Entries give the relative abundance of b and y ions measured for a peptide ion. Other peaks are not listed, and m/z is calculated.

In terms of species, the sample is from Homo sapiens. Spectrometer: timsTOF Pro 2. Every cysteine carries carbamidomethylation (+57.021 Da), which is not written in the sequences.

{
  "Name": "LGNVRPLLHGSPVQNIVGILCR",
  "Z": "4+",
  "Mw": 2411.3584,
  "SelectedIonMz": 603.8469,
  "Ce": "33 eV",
  "mz": [448.2337,529.3169,540.3253,561.3177,572.8329,618.3392,621.3593,670.8935,717.4076,734.9228,750.4621,791.9443,830.4917,848.4863,863.5461,1000.6050,1144.6586],
  "y": [0.40,0.24,0.25,0.09,0.35,1.00,0.27,0.16,0.20,0.29,0.16,0.12,0.06,0.13,0.20,0.13,0.06],
  "ion": ["y3+","b10++","b5+","y4+","b11++","y5+","b12++","b13++","y6+","b14++","b7+","b15++","y7+","b16++","b8+","b9+","b11+"]
}

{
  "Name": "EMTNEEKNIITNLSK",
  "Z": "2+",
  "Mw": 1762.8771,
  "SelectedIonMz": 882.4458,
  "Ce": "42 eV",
  "mz": [234.1448,261.0904,347.2289,461.2718,562.3195,605.2236,675.4036,788.4876,902.5306,976.4041,1030.6255,1089.4882,1159.6681,1202.5721,1288.7107,1303.6199,1402.7537,1417.6627,1530.7468],
  "y": [0.16,0.18,1.00,0.29,0.60,0.36,0.08,0.08,0.16,0.16,0.26,0.32,0.53,0.23,0.07,0.27,0.42,0.16,0.24],
  "ion": ["y2+","b2+","y3+","y4+","y5+","b5+","y6+","y7+","y8+","b8+","y9+","b9+","y10+","b10+","y11+","b11+","y12+","b12+","b13+"]
}

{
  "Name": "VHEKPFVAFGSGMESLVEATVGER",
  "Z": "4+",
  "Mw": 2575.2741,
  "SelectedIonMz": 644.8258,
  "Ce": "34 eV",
  "mz": [361.1830,366.1772,460.2514,494.2722,556.7980,561.2991,595.3066,600.3140,628.8248,632.3362,694.3450,738.3933,758.8663,761.3643,761.3788,802.3823,837.4617,858.9243,860.4472,1055.5673,1059.0222,1060.5634,1516.7253],
  "y": [1.00,0.49,0.57,0.22,0.53,0.41,0.11,0.37,0.58,0.72,0.57,0.32,0.13,0.22,0.69,0.25,0.32,0.21,0.10,0.24,0.47,0.10,0.38],
  "ion": ["y3+","b3+","y4+","b4+","b10++","y5+","y11++","b11++","b12++","y6+","b13++","b6+","b14++","y15++","y7+","b15++","b7+","b16++","y8+","b9+","b20++","y10+","b14+"]
}

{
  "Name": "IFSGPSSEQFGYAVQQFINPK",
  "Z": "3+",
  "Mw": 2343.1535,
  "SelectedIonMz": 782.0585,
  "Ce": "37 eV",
  "mz": [244.1656,261.1598,358.2085,437.7427,618.3610,746.4196,874.4781,1044.5836,1264.6685,1371.6216],
  "y": [1.00,0.36,0.31,0.17,0.59,0.66,0.61,0.19,0.14,0.34],
  "ion": ["y2+","b2+","y3+","y7++","y5+","y6+","y7+","y9+","y11+","b13+"]
}

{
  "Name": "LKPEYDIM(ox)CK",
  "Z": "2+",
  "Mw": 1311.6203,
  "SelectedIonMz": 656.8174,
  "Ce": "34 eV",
  "mz": [307.1435,454.1789,567.2629,845.3532,974.3958,1071.4485],
  "y": [1.00,0.51,0.24,0.27,0.40,0.45],
  "ion": ["y2+","y3+","y4+","y6+","y7+","y8+"]
}

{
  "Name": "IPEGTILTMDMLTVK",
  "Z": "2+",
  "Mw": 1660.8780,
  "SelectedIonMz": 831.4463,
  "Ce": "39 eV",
  "mz": [211.1441,340.1867,347.2289,397.2082,460.3130,498.2558,591.3535,611.3399,706.3804,724.4240,837.4209,938.4686,1051.5526,1071.5391,1164.6367,1265.6843,1315.6636,1322.7058],
  "y": [0.39,1.00,0.15,0.40,0.42,0.34,0.09,0.24,0.18,0.15,0.18,0.23,0.15,0.17,0.08,0.09,0.17,0.45],
  "ion": ["b2+","b3+","y3+","b4+","y4+","b5+","y5+","b6+","y6+","b7+","y7+","y8+","y9+","b10+","y10+","y11+","b12+","y12+"]
}

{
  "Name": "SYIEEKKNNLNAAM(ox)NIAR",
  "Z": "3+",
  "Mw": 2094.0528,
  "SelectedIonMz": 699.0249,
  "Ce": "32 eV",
  "mz": [251.1026,493.2293,667.3409,801.9227,922.9860,925.4593],
  "y": [0.28,0.74,0.55,1.00,0.73,0.09],
  "ion": ["b2+","b4+","b11++","y14++","y16++","b16++"]
}

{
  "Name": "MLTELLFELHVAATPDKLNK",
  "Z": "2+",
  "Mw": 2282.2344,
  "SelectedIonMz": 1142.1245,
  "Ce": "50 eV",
  "mz": [374.2398,475.2221,588.3062,714.4145,886.4993,1056.6047,1090.5853,1193.6637,1227.6442,1306.7478,1326.7126],
  "y": [0.38,0.79,0.15,0.64,0.55,0.95,1.00,0.72,0.14,0.86,0.44],
  "ion": ["y3+","b4+","b5+","y6+","y8+","y10+","b9+","y11+","b10+","y12+","b11+"]
}

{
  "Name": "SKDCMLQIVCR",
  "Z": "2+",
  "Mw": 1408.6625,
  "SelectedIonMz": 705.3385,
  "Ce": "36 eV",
  "mz": [434.2180,547.3021,622.2324,675.3607,788.4447,919.4852,1194.5428],
  "y": [0.40,0.60,0.46,0.66,0.26,0.26,1.00],
  "ion": ["y3+","y4+","b5+","y5+","y6+","y7+","y9+"]
}

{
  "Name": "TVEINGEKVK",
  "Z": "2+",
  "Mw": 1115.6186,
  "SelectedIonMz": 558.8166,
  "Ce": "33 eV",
  "mz": [246.1812,330.1660,374.2762,503.3188,560.3402,674.3832,787.4672,871.4520,916.5098],
  "y": [0.22,0.05,0.10,0.19,0.29,0.51,0.38,0.28,1.00],
  "ion": ["y2+","b3+","y3+","y4+","y5+","y6+","y7+","b8+","y8+"]
}